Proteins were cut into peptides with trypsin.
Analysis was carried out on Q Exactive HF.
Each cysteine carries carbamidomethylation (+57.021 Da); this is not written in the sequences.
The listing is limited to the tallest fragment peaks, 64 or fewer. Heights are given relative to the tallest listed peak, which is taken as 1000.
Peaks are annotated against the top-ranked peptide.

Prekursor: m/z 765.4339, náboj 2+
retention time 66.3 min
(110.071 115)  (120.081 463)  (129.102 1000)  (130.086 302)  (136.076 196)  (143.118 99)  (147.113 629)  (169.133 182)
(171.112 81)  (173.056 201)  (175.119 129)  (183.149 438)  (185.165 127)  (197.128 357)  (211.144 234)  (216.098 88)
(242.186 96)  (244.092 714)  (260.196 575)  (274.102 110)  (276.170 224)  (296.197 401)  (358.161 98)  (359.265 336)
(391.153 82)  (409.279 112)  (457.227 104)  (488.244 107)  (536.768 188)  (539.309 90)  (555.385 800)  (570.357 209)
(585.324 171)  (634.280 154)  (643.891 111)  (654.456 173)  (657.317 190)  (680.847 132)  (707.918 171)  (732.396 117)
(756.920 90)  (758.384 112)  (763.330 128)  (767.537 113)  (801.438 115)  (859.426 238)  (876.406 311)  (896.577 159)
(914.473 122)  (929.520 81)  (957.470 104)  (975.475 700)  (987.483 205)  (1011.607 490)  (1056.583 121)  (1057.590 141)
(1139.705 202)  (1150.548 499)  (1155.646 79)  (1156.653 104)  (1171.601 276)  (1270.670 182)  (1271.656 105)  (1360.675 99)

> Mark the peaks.
y1 +K = 147.113, y2 +I = 260.196, y3 +V = 359.265, y5 +PV = 555.385, y6 +V = 654.456, y7 +I = 767.537, y8 +E = 896.577, y9 +D = 1011.607, y10 +K = 1139.705, y10++ = 570.357, y11++ +F = 643.891, y13++ +GA = 707.918, b2 +DG = 173.056, b3 +A = 244.092, b6 +FKD = 634.280, b7 +E = 763.330, b8 +I = 876.406, b9 +V = 975.475, b9++ = 488.244, b10++ +P = 536.768, b11 +V = 1171.601, b12 +V = 1270.670, y1-H2O = 129.102, y1-NH3 = 130.086, y2-H2O = 242.186, b9-H2O = 957.470, a3 = 216.098, parent-NH3++ = 756.920, int. VP-CO = 169.133, int. VP = 197.128, int. FK = 276.170, int. VPV = 296.197, int. DEI = 358.161, int. IVPV = 409.279, int. DEIV = 457.227, F immonium = 120.081

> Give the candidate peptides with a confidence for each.
DGAFKDEIVPVVIK
Chance of being right: 99%